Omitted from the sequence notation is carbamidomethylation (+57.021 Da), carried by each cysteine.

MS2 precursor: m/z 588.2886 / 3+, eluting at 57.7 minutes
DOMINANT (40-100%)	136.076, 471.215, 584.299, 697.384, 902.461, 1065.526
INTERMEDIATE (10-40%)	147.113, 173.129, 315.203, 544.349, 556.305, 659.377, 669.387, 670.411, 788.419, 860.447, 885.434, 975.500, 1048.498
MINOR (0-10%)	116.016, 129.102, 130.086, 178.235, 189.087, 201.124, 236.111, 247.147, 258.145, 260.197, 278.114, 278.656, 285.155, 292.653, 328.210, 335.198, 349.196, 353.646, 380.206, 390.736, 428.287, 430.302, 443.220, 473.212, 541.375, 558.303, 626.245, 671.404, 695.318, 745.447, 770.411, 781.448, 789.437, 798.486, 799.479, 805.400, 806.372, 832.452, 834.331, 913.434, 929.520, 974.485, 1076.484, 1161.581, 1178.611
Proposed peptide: STTCQQQMQELLPAK
Confidence in the match: very likely
Backbone bonds with an ion: 8 of 14 | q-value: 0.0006 | Measured neutral mass: 1761.844 Da | Order not shown by the fragments: S1-T2, T3-Q7, P13-A14
Peak assignments:
129.102  y1-H2O
130.086  y1-NH3
147.113  y1
189.087  b2
201.124  y2-NH3
315.203  y3
390.736  y7-H2O++
428.287  y4
541.375  y5
670.411  y6
781.448  y7-NH3
798.486  y7
834.331  b7
929.520  y8
Apparently also in the isolation window: RGPCIIYNEDNGIIK/3 at m/z 587.97, with y2 260.197, y4 430.302, b4 471.215, y5 544.349, b5 584.299, y6 659.377, b6 697.384, y7 788.419, b7 860.447, y8 902.461, b8 974.485, y9 1065.526, y10 1178.611

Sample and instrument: The protein sample was treated with trypsin for digestion. Instrument and fragmentation method: Orbitrap Fusion Lumos, HCD.